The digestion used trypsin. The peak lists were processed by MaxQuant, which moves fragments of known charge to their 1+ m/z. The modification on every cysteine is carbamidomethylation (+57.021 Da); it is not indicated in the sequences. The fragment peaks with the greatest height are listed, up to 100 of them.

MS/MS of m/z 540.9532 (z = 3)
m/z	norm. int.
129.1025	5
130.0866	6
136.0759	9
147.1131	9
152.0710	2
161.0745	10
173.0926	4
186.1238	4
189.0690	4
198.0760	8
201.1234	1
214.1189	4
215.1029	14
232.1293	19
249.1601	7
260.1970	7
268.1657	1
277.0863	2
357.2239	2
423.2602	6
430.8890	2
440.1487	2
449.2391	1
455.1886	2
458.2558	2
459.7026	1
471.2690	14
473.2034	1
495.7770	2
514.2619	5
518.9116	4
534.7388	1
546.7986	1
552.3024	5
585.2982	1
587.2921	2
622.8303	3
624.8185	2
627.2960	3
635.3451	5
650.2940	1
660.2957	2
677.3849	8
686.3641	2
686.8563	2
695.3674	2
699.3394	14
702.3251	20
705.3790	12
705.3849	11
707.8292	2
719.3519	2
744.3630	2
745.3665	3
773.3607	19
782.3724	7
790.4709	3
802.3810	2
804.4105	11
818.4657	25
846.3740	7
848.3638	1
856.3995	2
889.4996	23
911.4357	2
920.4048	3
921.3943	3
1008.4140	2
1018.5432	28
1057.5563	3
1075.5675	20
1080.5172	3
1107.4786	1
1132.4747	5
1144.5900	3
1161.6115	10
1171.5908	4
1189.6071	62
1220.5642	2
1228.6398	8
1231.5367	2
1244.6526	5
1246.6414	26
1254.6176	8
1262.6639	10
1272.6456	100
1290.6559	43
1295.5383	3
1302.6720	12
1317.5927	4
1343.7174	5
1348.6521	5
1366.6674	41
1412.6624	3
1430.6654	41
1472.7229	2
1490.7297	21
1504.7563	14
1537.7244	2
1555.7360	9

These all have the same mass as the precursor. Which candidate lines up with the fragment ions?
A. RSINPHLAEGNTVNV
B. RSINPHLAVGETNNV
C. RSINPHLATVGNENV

A

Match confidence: 0.99
Fragment ions: 232.1293 -> y2, 357.2239 -> b3, 471.2690 -> b4, 705.3790 -> b6, 818.4657 -> b7, 889.4996 -> b8, 1018.5432 -> b9, 1075.5675 -> b10, 1189.6071 -> b11, 1290.6559 -> b12, 695.3674 -> b13++, 214.1189 -> y2-H2O, 215.1029 -> y2-NH3, 585.2982 -> y6-H2O, 1057.5563 -> b10-H2O, 1171.5908 -> b11-H2O, 1272.6456 -> b12-H2O, 686.3641 -> b13-H2O++, 686.8563 -> b13-NH3++, 677.3849 -> a6, 790.4709 -> a7, 1161.6115 -> a11, 1262.6639 -> a12, 201.1234 -> internal-SI